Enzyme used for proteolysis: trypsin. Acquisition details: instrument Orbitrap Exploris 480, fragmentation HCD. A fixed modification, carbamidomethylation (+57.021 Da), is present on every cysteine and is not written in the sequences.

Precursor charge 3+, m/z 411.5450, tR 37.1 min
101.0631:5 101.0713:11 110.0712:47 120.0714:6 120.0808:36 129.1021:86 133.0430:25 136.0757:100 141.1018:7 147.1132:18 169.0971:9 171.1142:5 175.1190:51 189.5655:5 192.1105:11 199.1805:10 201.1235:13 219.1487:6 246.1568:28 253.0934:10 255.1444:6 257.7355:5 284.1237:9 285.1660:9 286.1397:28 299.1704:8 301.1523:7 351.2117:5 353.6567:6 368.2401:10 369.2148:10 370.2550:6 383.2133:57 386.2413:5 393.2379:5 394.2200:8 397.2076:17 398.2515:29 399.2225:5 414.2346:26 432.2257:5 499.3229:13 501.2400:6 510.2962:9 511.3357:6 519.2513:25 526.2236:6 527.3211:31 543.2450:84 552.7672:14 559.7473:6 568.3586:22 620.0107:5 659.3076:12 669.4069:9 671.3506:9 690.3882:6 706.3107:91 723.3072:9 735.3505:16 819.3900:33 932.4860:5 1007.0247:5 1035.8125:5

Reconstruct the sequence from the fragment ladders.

Charge 3+ and m/z 411.5450 put the neutral mass of the precursor at 1231.613 Da.

y-ion series, C-terminus onward, starting at 19.018 (water plus a proton):
y1 175.1190: +156.1012 = R
y2 246.1568: +71.0378 = A
y3 383.2133: +137.0565 = H
y4 543.2450: +160.0317 = C(+57.02)
y5 706.3107: +163.0657 = Y
y6 819.3900: +113.0793 = L/I
y7 932.4860: +113.0960 = L/I
Remaining mass between the last y ion and MH+: 300.13 = a mass that would fit H + Y, or N + W

We read the b series from the N-terminus, starting from a proton (1.007):
b 301.1523: +300.1450 = a gap, left open
b 414.2346: +113.0823 = L/I
b 527.3211: +113.0865 = L/I
b 690.3882: +163.0671 = Y

Result: <300.1450>LLYCHAR, incomplete where a mass is shown. I and L are not distinguished.

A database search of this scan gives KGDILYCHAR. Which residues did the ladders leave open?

The gap of 300.1450 is KGD, calculated 300.143.
The peptide's calculated mass is 1231.613 Da.

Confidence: confident, 99%
What each peak is:
136.0757,immonium Y
706.3107,y5+
543.2450,y4+
383.2133,y3+
175.1190,y1+
110.0712,immonium H
819.3900,y6+
527.3211,b5+
246.1568,y2+
286.1397,GDI internal
414.2346,b4+
133.0430,immonium C(cam)
397.2076,b4-NH3+
552.7672,y9++
499.3229,a5+
192.1105,y3++
510.2962,b5-NH3+
169.0971,b2-NH3+
284.1237,b3-NH3+
301.1523,b3+
690.3882,b6+
526.2236,y4-NH3+
353.6567,y5++
386.2413,a4+
399.2225,GDIL internal
932.4860,y7+